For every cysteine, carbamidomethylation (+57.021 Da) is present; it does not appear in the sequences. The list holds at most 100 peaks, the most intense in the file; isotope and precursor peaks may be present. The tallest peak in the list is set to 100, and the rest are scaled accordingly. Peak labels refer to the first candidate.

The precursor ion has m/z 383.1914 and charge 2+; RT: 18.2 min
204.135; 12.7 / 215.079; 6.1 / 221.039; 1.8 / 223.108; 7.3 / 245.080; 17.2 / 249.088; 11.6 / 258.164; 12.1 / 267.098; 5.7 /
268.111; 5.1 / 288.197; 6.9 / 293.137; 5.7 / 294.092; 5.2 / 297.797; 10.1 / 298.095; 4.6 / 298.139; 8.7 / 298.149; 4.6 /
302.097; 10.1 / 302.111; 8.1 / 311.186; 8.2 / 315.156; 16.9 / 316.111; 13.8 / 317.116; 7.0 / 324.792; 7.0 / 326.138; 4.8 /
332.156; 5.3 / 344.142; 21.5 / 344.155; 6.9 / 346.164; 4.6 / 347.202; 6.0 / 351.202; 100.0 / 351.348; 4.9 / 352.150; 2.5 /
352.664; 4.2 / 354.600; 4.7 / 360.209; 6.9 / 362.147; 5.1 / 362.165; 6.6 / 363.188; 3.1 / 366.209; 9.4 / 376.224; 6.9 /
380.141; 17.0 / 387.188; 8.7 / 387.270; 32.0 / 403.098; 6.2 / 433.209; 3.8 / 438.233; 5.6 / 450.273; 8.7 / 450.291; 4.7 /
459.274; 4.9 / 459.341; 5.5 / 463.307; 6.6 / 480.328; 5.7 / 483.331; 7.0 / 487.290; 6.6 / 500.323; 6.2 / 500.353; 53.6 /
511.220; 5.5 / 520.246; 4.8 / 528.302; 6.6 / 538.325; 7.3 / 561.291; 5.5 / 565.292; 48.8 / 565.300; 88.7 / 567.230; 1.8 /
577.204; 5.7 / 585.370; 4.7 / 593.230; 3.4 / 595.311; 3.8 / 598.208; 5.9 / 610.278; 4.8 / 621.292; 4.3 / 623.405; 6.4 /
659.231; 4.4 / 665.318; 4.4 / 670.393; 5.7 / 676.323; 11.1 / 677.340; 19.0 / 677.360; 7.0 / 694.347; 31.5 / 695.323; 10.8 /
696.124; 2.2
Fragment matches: 204.135 -> y(2), 316.111 -> b(3), 351.202 -> y(3), 450.273 -> y(4), 565.300 -> y(5), 676.323 -> y(6)-H2O, 694.347 -> y(6)
What it could be:
1. AEDVFGK, very high
Modified residues: none
Chemical formula: C34H52N8O12
Calculated mass: 764.3705 Da
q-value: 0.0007
Source protein: Conserved hypothetical cytosolic protein (CCNA_03401, A0A0H3CET9)
Position in protein: 220-226
Neutral mass: 764.368 Da

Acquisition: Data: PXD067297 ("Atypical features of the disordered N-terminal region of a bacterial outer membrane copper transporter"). Source species: Caulobacter vibrioides NA1000. Caulobacter vibrioides strains with mutated or truncated PcoB (outer membrane copper transporter) and PcoA were compared by proteomics of periplasmic/outer membrane fractions. The study asks how the PcoB N-terminal domain affects PcoA and PcoB abundance and stability. Conditions of this sample: strain: NA1000; medium: PYE. Protein digestion was performed with trypsin. Which instrument? timsTOF Pro.